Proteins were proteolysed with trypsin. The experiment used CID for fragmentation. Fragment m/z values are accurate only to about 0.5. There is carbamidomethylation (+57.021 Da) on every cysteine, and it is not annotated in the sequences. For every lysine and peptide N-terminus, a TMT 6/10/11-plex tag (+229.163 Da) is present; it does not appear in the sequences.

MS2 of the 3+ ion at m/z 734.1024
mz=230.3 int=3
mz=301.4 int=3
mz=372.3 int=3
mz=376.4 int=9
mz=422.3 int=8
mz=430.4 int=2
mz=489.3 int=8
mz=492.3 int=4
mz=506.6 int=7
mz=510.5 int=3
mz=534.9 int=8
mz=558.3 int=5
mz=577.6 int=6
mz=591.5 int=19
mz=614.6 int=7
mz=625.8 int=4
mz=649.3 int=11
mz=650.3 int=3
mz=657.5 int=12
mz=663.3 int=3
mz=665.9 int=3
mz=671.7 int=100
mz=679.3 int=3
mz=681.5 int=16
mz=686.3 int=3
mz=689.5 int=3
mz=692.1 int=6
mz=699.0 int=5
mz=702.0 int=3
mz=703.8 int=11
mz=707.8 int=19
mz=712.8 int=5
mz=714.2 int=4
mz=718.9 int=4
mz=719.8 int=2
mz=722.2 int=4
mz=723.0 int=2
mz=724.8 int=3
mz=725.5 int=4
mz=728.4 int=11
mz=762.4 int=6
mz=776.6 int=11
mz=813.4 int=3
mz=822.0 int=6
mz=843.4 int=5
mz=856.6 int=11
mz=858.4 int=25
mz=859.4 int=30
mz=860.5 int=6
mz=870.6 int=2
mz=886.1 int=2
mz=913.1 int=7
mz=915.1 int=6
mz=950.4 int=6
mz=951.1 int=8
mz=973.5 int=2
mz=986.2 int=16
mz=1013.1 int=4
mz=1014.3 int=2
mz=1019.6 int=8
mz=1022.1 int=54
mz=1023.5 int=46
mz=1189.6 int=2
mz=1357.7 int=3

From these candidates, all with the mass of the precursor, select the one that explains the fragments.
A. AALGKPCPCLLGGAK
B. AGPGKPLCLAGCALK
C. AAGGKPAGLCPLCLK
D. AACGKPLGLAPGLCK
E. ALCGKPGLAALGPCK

C
How many b and y ions match? 8 for A, 8 for B, 27 for C, 9 for D and 6 for E.

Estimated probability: 0.99
Peak identities: 372.3 b2, 376.4 y1, 422.3 b5++, 430.4 y5++, 489.3 y2, 534.9 b8++, 591.5 b9++, 649.3 y3, 650.3 y3 13C, 671.7 b10++, 679.3 y10++, 728.4 precursor-H2O+++, 762.4 y4, 776.6 b12++, 843.4 b5, 856.6 b13++, 858.4 y11++, 859.4 y5, 860.5 y5 13C, 913.1 b14++, 915.1 y13++, 1019.6 y6, 1189.6 y8, 1357.7 y10